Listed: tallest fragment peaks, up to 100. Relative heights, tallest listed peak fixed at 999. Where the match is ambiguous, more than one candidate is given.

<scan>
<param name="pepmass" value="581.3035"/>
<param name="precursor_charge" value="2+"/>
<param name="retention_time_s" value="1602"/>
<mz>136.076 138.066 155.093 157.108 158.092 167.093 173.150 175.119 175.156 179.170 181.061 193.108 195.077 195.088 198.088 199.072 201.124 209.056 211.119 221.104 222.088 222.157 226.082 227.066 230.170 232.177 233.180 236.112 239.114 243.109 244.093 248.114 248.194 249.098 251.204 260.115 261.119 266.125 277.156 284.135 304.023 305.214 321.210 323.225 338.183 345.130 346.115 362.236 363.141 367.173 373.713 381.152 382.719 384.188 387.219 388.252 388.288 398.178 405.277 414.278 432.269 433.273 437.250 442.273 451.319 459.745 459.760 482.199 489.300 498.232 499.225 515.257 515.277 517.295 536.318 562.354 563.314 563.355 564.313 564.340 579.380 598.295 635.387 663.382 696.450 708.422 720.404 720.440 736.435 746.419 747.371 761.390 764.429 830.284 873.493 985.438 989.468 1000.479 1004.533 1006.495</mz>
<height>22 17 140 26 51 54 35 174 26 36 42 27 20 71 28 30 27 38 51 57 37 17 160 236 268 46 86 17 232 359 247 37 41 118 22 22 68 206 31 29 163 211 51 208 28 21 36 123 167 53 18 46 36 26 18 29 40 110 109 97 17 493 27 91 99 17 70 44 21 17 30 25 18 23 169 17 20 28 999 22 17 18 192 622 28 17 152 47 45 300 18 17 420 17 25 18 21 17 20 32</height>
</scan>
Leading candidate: (tmtpro)-GAMVTHQN (very high)
Modifications: a TMTpro tag on the N-terminus
Molecular formula: C42[13C]7H81N13[15N]2O15S
Error: -0.7 ppm
Share of listed intensity explained: 58%
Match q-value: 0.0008
Protein's organism: Rattus norvegicus
Ions assigned: 261.119: y2, 398.178: y3, 499.225: y4, 598.295: y5, 362.236: b1, 433.273: b2, 564.313: b3, 663.382: b4, 764.429: b5, 515.277: b7(2+), 243.109: y2-H2O, 244.093: y2-NH3, 381.152: y3-NH3, 482.199: y4-NH3, 746.419: b5-H2O, 405.277: a2, 536.318: a3, 635.387: a4, 736.435: a5, 201.124: internal VT, 211.119: internal TH-CO, 221.104: internal TH-H2O, 239.114: internal TH, 266.125: internal HQ, 338.183: internal VTH, 367.173: internal THQ, 305.214: tag ion

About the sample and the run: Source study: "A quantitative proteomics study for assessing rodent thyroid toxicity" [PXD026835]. Sample: Rattus norvegicus. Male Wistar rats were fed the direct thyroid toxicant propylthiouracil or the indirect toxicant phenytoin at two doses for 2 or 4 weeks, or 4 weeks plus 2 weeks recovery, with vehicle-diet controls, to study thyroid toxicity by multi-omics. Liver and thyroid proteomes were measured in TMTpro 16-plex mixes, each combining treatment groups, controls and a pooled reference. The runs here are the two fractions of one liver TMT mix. Sample conditions: strain: Wistar (RjHan:WI), male; material: liver; fraction: 2. Enzyme used for proteolysis: trypsin. The instrument in this experiment was Q Exactive HF; ions were fragmented by HCD.